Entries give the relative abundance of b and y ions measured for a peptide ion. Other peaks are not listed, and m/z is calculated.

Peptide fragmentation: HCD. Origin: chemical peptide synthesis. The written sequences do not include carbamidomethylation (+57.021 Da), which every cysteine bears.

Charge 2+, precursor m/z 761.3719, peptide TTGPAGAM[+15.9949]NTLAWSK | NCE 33
147.113 239 y1
203.103 133 b2
234.145 999 y2
260.124 28 b3
357.177 27 b4
420.224 773 y3
428.214 48 b5
483.739 16 y8++
485.235 10 b6
491.261 659 y4
519.258 27 y9++
547.769 12 y10++
556.273 23 b7
583.287 38 y11++
604.345 206 y5
631.814 619 y12++
660.324 316 y13++
703.308 14 b8
705.393 157 y6
710.848 14 y14++
819.436 258 y7
966.471 256 y8
1037.508 168 y9
1094.530 551 y10
1165.567 249 y11
1262.620 75 y12
1319.641 125 y13

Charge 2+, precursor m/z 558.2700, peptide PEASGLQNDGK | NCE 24
204.134 289 y2
227.103 863 b2
298.140 302 b3
731.368 278 y7
818.400 474 y8
889.437 999 y9
912.406 201 b9
1018.480 393 y10

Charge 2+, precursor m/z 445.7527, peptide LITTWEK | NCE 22
147.113 18 y1
227.175 398 b2
276.155 21 y2
328.223 23 b3
332.669 11 y5++
389.211 12 y6++
429.271 2 b4
462.235 39 y3
563.282 56 y4
615.350 1 b5
664.330 999 y5
744.393 3 b6
777.414 82 y6

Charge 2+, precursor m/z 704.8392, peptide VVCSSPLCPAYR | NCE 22
175.119 28 y1
199.144 212 b2
359.175 302 b3
446.207 64 b4
506.272 294 y4
533.239 193 b5
605.771 739 y10++
655.305 86 y11++
666.303 121 y5
876.440 999 y7
963.472 215 y8
1050.504 283 y9
1210.534 287 y10

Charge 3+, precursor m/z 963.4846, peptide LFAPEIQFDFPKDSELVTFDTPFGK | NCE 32
147.113 77 y1
204.134 105 y2
261.160 999 b2
332.197 214 b3
351.203 57 y3
448.255 534 y4
549.303 284 y5
558.292 39 b5
664.330 148 y6
792.401 34 y14++
811.398 137 y7
840.928 155 y15++
912.446 364 y8
914.462 128 y16++
1011.515 155 y9
1045.510 125 y18++
1109.539 91 y19++
1124.599 89 y10
1166.081 102 y20++
1208.599 51 b10
1230.602 81 y21++
1279.129 323 y22++
1314.647 128 y23++
1340.673 76 y12
1680.848 79 y15

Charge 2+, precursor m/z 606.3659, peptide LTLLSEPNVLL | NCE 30
132.102 529 y1
215.139 354 b2
245.186 999 y2
328.223 252 b3
441.307 220 b4
528.339 120 b5
555.350 336 y5
657.382 546 b6
684.393 58 y6
754.435 140 b7
868.477 853 b8
967.546 421 b9

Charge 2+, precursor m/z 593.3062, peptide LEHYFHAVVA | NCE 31
189.123 125 y2
243.134 42 b2
288.192 9 y3
380.193 73 b3
414.195 660 b6++
449.714 999 b7++
472.243 36 y8++
496.288 16 y5
499.248 318 b8++
543.256 38 b4
548.782 30 b9++
643.356 12 y6
690.325 51 b5
806.420 14 y7
827.383 97 b6
898.421 176 b7
943.478 26 y8
997.489 91 b8
1072.521 5 y9

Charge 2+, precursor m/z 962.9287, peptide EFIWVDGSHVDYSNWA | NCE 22
276.134 877 y2
277.118 698 b2
390.202 544 b3
477.209 242 y4
576.282 374 b4
640.273 117 y5
675.350 307 b5
724.828 29 b12++
755.299 30 y6
768.331 192 y13++
768.344 192 b13++
790.377 98 b6
824.873 129 y14++
825.365 399 b14++
847.398 21 b7
854.368 39 y7
918.405 999 b15++
934.430 25 b8
991.427 43 y8
1071.489 52 b9
1078.459 46 y9
1135.480 206 y10
1170.558 138 b10
1250.507 426 y11
1285.585 205 b11
1349.576 285 y12
1448.648 336 b12
1535.655 463 y13
1535.680 463 b13
1648.739 46 y14
1649.723 529 b14

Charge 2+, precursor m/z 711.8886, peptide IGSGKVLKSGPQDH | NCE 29
156.077 999 y1
171.113 92 b2
258.145 41 b3
271.104 377 y2
315.166 81 b4
443.261 375 b5
496.215 234 y4
542.330 691 b6
553.237 345 y5
554.809 119 y10++
576.840 27 b12++
583.320 197 y11++
626.836 422 y12++
634.354 654 b13++
640.269 761 y6
655.347 502 y13++
655.414 266 b7
768.363 572 y7
783.509 198 b8
870.541 95 b9
881.448 740 y8
927.562 100 b10
980.516 593 y9
1108.611 48 y10
1152.674 168 b12
1165.632 37 y11
1252.664 39 y12
1267.700 541 b13
1309.686 24 y13

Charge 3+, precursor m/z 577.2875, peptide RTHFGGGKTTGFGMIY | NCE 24
182.081 330 y1
258.156 9 b2
271.645 7 b4++
295.165 138 y2
300.156 9 b5++
395.215 41 b3
421.225 6 b8++
471.749 6 b9++
522.273 14 b10++
542.283 28 b4
550.783 9 b11++
599.305 8 b5
624.318 27 b12++
652.828 155 b13++
656.326 7 b6
713.348 7 b7
718.349 999 b14++
774.891 343 b15++
841.443 5 b8

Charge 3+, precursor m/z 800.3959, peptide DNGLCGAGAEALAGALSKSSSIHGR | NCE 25
230.077 109 b2
232.140 15 y2
287.099 359 b3
372.193 140 y7++
400.183 162 b4
560.213 61 b5
600.328 22 y12++
635.847 50 y13++
688.272 32 b7
692.389 26 y14++
727.907 53 y15++
743.379 39 y7
792.429 122 y16++
827.947 74 y17++
856.458 510 y18++
871.474 19 y8
891.977 153 y19++
920.487 699 y20++
958.506 34 y9
1000.503 999 y21++
1057.045 58 y22++
1085.555 89 y23++
1199.649 26 y12